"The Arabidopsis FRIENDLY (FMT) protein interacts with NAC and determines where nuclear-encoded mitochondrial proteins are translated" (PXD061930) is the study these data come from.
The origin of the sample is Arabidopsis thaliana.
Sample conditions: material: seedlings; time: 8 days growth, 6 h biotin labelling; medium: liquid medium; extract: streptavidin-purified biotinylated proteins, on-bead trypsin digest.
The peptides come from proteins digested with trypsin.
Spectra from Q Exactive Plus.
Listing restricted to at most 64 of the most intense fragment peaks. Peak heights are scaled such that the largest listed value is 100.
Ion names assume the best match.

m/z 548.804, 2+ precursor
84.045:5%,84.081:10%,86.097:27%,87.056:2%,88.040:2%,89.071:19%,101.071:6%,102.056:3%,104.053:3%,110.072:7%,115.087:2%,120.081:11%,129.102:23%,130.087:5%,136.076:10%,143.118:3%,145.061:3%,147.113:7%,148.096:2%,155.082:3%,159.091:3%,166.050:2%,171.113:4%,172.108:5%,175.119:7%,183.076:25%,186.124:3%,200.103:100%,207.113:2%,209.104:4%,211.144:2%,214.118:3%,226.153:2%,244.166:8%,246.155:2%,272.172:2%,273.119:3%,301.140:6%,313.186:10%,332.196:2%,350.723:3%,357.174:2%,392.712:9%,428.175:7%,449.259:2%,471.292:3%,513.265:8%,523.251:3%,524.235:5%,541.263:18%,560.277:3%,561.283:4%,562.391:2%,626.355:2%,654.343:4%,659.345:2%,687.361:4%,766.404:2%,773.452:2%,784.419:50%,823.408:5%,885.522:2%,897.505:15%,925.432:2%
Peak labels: 147.113 y1 +K; 244.166 y2 +P; 471.292 y4 +NL; 687.361 y6 +SE; 784.419 y7 +P; 392.712 y7^2; 897.505 y8 +L; 449.259 y8^2; 200.103 b2 +AQ; 313.186 b3 +L; 129.102 y1-H2O; 130.087 y1-NH3; 226.153 y2-H2O; 766.404 y7-H2O; 183.076 b2-NH3; 172.108 a2; 211.144 internal-LP; 357.174 internal-ENL; 428.175 internal-PSEN; 541.263 internal-PSENL; 84.045 Imm-E-H2O; 84.081 Imm-K-NH3; 86.097 Imm-L/I; 87.056 Imm-N; 101.071 Imm-Q; 102.056 Imm-E
First choice: AQLPSENLPK
Probability correct: 0.99
Runners-up: none
Modifications: none
Formula: C48H81N13O16
Intensity explained: 70%
Cleavages seen: 6 of 9
Taxon: Arabidopsis thaliana
Order not shown by the fragments: A1-Q2, S5-E6, N7-L8